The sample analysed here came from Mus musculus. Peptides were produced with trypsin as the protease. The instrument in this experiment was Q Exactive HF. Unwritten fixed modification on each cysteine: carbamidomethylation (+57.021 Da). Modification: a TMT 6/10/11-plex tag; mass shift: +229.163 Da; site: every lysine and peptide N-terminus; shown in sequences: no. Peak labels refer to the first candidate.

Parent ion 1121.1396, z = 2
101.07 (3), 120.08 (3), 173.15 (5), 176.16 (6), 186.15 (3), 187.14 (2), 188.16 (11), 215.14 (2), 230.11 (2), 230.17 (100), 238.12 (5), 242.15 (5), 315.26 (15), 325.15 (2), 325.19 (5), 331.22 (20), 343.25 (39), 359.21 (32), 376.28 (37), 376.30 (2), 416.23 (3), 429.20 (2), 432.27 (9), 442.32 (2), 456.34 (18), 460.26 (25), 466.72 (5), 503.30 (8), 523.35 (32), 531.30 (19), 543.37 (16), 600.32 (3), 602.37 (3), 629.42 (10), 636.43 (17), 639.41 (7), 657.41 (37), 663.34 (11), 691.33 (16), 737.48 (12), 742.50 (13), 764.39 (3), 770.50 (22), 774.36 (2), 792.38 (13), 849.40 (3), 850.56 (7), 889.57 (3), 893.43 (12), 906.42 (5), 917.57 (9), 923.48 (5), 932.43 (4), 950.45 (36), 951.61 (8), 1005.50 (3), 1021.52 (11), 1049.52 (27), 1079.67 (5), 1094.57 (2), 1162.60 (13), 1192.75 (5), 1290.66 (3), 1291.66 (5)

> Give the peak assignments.
376.28 is y1 +K, 523.35 is y2 +F, 636.43 is y3 +L, 737.48 is y4 +T, 850.56 is y5 +L, 951.61 is y6 +T, 1079.67 is y7 +Q, 1192.75 is y8 +L, 359.21 is b1 +E, 460.26 is b2 +T, 531.30 is b3 +A, 691.33 is b4 +C, 792.38 is b5 +T, 893.43 is b6 +T, 950.45 is b7 +G, 1049.52 is b8 +V, 1162.60 is b9 +L, 1290.66 is b10 +Q, 774.36 is b5-18, 932.43 is b7-18, 331.22 is a1, 432.27 is a2, 503.30 is a3, 663.34 is a4, 764.39 is a5, 1021.52 is a8, 187.14 is int. TL-28, 215.14 is int. TL, 230.11 is int. QT, 242.15 is int. LQ, 101.07 is immonium Q, 120.08 is immonium F, 230.17 is tag ion

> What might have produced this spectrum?
#1 ETACTTGVLQTLTLFK	99%

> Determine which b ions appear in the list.
b1, b2, b3, b4, b5, b6, b7, b8, b9 and b10.

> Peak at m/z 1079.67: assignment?
The ion y7 gives the peak at m/z 1079.67; it corresponds to the last 7 residues (QTLTLFK), charge 1+.

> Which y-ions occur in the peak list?
y1, y2, y3, y4, y5, y6, y7 and y8.